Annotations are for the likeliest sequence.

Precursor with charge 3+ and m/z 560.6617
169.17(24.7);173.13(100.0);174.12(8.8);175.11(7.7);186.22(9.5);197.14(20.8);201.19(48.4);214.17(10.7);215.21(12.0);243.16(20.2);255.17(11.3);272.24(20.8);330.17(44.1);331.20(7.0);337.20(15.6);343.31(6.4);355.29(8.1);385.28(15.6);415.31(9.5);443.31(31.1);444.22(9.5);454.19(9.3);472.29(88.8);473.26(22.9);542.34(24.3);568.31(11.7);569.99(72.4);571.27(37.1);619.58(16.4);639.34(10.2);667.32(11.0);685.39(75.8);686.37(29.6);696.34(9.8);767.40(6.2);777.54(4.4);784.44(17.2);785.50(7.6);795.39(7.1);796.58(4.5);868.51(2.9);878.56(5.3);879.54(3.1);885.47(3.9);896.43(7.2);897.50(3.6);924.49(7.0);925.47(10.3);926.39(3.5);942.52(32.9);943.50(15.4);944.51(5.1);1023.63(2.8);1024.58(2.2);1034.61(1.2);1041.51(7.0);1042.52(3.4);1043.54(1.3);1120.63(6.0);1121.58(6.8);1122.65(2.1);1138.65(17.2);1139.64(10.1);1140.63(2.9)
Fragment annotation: [(173.13, "a2"), (472.29, "y4"), (685.39, "y6"), (569.99, "y11^2"), (201.19, "b2"), (330.17, "b3"), (571.27, "y5"), (942.52, "y9"), (443.31, "y8^2 or b4"), (686.37, "y6 M+1"), (542.34, "b5"), (473.26, "y4 M+1"), (272.24, "y2"), (784.44, "y7"), (1138.65, "y11"), (619.58, "y12^2"), (385.28, "y3"), (943.50, "y9 M+1"), (255.17, "y2-NH3"), (925.47, "y9-NH3"), (639.34, "b6"), (1139.64, "y11 M+1"), (454.19, "y4-H2O"), (785.50, "y7 M+1"), (896.43, "b9"), (795.39, "b8"), (1041.51, "y10"), (924.49, "y9-H2O"), (343.31, "y6^2"), (767.40, "y7-NH3"), (1120.63, "y11-H2O"), (878.56, "b9-H2O"), (796.58, "b8 M+1"), (777.54, "b8-H2O"), (885.47, "y8"), (897.50, "b9 M+1"), (926.39, "y9-NH3 M+1"), (1042.52, "y10 M+1"), (879.54, "b9-H2O M+1"), (1023.63, "y10-H2O")]
Assignment: SLEIVPVGTVNVSLPR
How sure: confident, 99%
Modified residues: none; Elemental formula: C75H130N20O23; Precursor mass error: +0.9 ppm; Backbone bonds with an ion: 13 of 15; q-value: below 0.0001; From protein: Oxysterol-binding protein (Osbpl7, A2A716); Observed mass: 1678.963 Da; Order not shown by the fragments: S1-L2, P15-R16

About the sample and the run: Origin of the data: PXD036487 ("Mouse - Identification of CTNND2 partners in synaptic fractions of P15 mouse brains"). Species of origin: Mus musculus. Experimental condition: strain: Swiss; material: brain synaptic membrane fraction; time: postnatal day 15. Protease for the digest: trypsin. For these measurements the instrument was Orbitrap Fusion and fragmentation was done by HCD. Expect fragment mass errors of up to 0.5 m/z.